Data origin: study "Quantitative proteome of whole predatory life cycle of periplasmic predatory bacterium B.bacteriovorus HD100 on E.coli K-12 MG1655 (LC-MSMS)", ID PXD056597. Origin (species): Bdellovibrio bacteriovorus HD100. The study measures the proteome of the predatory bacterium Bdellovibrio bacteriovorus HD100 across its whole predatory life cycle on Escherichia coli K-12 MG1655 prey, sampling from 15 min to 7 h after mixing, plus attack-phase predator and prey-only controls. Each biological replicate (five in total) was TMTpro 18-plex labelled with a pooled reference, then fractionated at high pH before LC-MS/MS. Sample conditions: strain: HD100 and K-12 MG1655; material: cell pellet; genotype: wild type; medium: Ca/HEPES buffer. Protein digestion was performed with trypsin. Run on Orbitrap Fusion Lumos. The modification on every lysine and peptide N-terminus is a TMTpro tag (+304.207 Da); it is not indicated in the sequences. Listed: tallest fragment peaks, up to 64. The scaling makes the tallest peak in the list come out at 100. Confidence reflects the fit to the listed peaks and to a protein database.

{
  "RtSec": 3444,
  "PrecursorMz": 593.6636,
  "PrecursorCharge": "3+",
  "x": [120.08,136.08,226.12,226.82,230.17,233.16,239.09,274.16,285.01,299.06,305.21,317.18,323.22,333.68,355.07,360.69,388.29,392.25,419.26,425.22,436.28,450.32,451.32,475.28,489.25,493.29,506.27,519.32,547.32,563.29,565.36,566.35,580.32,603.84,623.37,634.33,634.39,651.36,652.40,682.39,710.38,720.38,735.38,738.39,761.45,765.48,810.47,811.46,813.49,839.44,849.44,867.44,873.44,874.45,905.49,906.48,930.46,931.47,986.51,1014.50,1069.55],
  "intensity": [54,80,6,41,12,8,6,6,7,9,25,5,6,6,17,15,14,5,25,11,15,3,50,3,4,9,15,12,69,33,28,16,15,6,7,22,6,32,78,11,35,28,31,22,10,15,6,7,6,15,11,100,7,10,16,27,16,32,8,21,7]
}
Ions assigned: 451.32 y1 +K, 565.36 y2 +N, 652.40 y3 +S, 765.48 y4 +I, 392.25 b1 +S, 493.29 b2 +T, 580.32 b3 +S, 651.36 b4 +A, 738.39 b5 +S, 867.44 b6 +E, 1014.50 b7 +F, 634.39 y3-H2O, 475.28 b2-H2O, 720.38 b5-H2O, 623.37 a4, 839.44 a6, 986.51 a7, 120.08 F immonium, 305.21 cleaved tag
Potential peptides: {"STSASEFISNK": "almost certain"}
Formula: C65[13C]14H129N15[15N]4O26; Precursor mass error: -1.0 ppm; Matched intensity: 43%; Bond coverage: 10 of 10; Protein's organism: Bdellovibrio bacteriovorus; Measured neutral mass: 1777.969 Da; Order not fixed by the main ion series: none
Probable second peptide in the scan: NQYYGITAGPAYR (3+, m/z 593.31): 506.27 y4, 547.32 b2, 563.29 y5, 634.33 y6, 710.38 b3, 735.38 y7, 873.44 b4, 905.49 y9, 930.46 b5